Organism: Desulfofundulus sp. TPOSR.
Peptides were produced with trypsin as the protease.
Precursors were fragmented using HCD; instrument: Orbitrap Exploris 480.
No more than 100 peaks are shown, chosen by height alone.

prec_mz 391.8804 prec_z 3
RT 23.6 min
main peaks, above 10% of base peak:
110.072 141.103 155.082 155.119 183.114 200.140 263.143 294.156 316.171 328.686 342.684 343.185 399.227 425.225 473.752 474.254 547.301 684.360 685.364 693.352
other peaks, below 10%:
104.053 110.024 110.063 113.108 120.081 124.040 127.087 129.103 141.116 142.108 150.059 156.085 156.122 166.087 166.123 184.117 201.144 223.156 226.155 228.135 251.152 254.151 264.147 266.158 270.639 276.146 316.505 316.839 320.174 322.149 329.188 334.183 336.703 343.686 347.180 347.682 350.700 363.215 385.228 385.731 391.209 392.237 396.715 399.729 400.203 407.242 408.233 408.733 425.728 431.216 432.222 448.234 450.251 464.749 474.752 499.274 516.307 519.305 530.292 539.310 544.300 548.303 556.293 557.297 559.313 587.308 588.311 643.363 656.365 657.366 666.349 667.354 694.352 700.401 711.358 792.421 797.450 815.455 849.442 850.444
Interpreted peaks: y1 +M = 150.059; y2 +I = 263.143; y3 +H = 400.203; y4 +V = 499.274; y5 +G = 556.293; y6 +H = 693.352; y6²⁺ = 347.180; y7 +V = 792.421; y7²⁺ = 396.715; y8 +G = 849.442; y8²⁺ = 425.225; y9²⁺ +P = 473.752; y9³⁺ = 316.171; y10²⁺ +I = 530.292; b2 +NI = 228.135; a2 = 200.140; internal PG-CO = 127.087; internal PG = 155.082; internal HI-CO = 223.156; internal HI = 251.152; internal PGV = 254.151; internal GVH = 294.156; internal PGVH = 391.209; internal GVHI = 407.242; internal HGVH = 431.216; internal PGVHG = 448.234; internal PGVHGV = 547.301; immonium M = 104.053; immonium H = 110.072; internal PG isotope = 156.085; a2 isotope = 201.144; y2 isotope = 264.147; y9³⁺ isotope = 316.505; y9³⁺ 2nd isotope = 316.839; y6²⁺ isotope = 347.682; y8²⁺ isotope = 425.728; internal HGVH isotope = 432.222; y9²⁺ isotope = 474.254; y9²⁺ 2nd isotope = 474.752; internal PGVHGV isotope = 548.303; y5 isotope = 557.297; y6 isotope = 694.352; y8 isotope = 850.444
Suggested sequence: NIPGVHGVHIM 99%
Molecular formula: C52H84N16O13S; Mass error: +5.9 ppm; Matched intensity: 56%; Neutral mass: 1172.619 Da